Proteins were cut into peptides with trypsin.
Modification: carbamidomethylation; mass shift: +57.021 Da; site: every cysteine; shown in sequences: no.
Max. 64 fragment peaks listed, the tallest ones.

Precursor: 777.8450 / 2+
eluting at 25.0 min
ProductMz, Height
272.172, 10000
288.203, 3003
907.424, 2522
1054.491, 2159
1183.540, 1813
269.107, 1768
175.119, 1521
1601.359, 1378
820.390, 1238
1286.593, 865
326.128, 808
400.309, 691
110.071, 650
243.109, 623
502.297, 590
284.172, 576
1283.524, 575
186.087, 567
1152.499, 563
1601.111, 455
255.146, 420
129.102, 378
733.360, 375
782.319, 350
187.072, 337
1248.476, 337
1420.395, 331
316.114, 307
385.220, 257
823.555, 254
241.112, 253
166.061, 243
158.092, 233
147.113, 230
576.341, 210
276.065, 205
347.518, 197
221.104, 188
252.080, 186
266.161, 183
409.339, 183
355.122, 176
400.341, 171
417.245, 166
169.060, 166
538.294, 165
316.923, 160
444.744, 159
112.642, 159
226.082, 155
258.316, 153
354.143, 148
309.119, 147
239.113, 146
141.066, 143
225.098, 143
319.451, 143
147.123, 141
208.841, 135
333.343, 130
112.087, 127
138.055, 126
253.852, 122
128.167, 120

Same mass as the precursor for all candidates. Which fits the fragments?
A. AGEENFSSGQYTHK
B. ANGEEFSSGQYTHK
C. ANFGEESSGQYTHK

B; ANGEEFSSGQYTHK. Matched b and y ion counts: 7 for A, 10 for B and 7 for C.

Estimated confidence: very strong
Peak labels: {"Imm-H": 110.071, "y1-H2O": 129.102, "y1": 147.113, "a2": 158.092, "b2-NH3": 169.060, "b2": 186.087, "b3-H2O": 225.098, "b3-NH3": 226.082, "b3": 243.109, "y2-H2O": 266.161, "y2": 284.172, "int GEE": 316.114, "b4-H2O": 354.143, "b4-NH3": 355.122, "y3": 385.220, "y6": 733.360, "y7": 820.390, "y8": 907.424, "y9": 1054.491, "y10": 1183.540}